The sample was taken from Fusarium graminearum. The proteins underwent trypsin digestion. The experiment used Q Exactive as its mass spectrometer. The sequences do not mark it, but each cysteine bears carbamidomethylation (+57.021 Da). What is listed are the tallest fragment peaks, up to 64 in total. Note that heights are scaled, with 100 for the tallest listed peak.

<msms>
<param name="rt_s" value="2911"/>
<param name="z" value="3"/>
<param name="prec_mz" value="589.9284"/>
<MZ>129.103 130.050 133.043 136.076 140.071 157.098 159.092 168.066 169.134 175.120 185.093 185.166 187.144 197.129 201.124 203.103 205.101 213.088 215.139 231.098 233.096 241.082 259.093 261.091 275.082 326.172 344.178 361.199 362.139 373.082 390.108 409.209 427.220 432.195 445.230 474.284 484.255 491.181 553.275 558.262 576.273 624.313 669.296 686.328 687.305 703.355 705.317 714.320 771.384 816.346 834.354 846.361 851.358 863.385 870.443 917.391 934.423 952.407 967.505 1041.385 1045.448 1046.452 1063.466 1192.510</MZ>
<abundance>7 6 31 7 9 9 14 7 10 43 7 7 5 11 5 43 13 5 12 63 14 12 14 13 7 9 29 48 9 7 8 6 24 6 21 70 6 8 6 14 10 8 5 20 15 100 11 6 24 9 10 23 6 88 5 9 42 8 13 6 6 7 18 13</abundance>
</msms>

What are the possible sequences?
  TELTMEEACNDLWR (confidence 99%)

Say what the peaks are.
imm(C(cam)) 133.043 | imm(W) 159.092 | y1 175.120 | internal LT-CO 187.144 | internal LT-H2O 197.129 | a2 203.103 | internal TM-CO 205.101 | b2-H2O 213.088 | internal LT 215.139 | b2 231.098 | internal TM 233.096 | internal EE-H2O 241.082 | internal EE 259.093 | internal ME 261.091 | internal CN 275.082 | b3-H2O 326.172 | y2 361.199 | internal TME 362.139 | internal CND 390.108 | b4-H2O 427.220 | y6++ 432.195 | b4 445.230 | y3 474.284 | internal TMEE 491.181 | b5-H2O 558.262 | b5 576.273 | y5-NH3 686.328 | b6-H2O 687.305 | y5 703.355 | b6 705.317 | b7-H2O 816.346 | b7 834.354 | y6-NH3 846.361 | y6 863.385 | y7-NH3 917.391 | y7 934.423 | y8-H2O 1045.448 | y8-H2O 13C 1046.452 | y8 1063.466 | y9 1192.510

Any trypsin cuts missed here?
Missed sites: 0.